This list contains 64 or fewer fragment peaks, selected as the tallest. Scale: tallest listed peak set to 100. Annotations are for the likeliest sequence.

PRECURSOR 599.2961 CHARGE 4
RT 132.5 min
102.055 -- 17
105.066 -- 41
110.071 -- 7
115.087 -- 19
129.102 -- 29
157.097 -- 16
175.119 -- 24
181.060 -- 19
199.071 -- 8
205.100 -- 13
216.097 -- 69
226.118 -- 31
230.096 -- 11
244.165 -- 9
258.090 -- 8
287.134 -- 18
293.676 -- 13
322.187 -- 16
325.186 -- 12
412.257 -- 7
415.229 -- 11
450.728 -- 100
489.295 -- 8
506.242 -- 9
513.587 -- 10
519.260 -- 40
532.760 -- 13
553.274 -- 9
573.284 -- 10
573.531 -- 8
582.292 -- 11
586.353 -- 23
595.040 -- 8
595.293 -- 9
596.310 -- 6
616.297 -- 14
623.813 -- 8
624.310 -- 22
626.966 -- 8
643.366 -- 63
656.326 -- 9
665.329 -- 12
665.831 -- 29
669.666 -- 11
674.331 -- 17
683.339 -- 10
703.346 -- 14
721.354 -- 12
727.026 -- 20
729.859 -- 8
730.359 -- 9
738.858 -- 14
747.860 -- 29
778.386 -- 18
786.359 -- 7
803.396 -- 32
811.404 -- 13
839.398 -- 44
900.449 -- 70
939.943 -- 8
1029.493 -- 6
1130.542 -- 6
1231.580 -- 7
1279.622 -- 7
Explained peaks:
mz,ion
175.119,y1 +R
489.295,y3 +WK
293.676,y4++ +P
643.366,y5 +G
322.187,y5++
803.396,y6 +C[+57.0215]
900.449,y7 +P
450.728,y7++
1029.493,y8 +E
1130.542,y9 +T
1231.580,y10 +T
616.297,y10++
665.831,y11++ +V
729.859,y12++ +Q
778.386,y13++ +P
519.260,y13+++
939.943,y16++ +GEH
626.966,y16+++
669.666,y17+++ +K
703.346,y18+++ +T
727.026,y19+++ +A
216.097,b2 +SQ
287.134,b3 +A
839.398,b8
532.760,b10++ +PQ
582.292,b11++ +V
683.339,b13++ +TT
747.860,b14++ +E
506.242,y8-H2O++
721.354,y12-NH3++
199.071,b2-NH3
573.284,b11-H2O++
623.813,b12-H2O++
674.331,b13-H2O++
738.858,b14-H2O++
811.404,a8
595.040,precursor-NH3++++
226.118,PQ internal
230.096,PC[+57.0215]-CO internal
258.090,PC[+57.0215] internal
325.186,PQV internal
656.326,PQVTTE internal
102.055,imm(E)
110.071,imm(H)
595.293,precursor-NH3++++ isotope
730.359,y12++ isotope
Top candidate: SQATKGEHPQVTTEPC[+57.0215]GPWKR [near certain, 99%]
Formula: C102H160N32O33S | Share of listed intensity explained: 78% | Backbone bonds with an ion: 16 of 20 | From protein: Transmembrane protein 89 (TMEM89, A2RUT3) | Residues: 92-112 | Species: Homo sapiens | Precursor neutral mass: 2393.155 Da | Order not shown by the fragments: S1-Q2, G6-H8, W19-K20

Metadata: The origin of the sample is Homo sapiens. Experimental condition: material: ejaculated spermatozoa. Digestion enzyme: trypsin. Fragmentation type: HCD.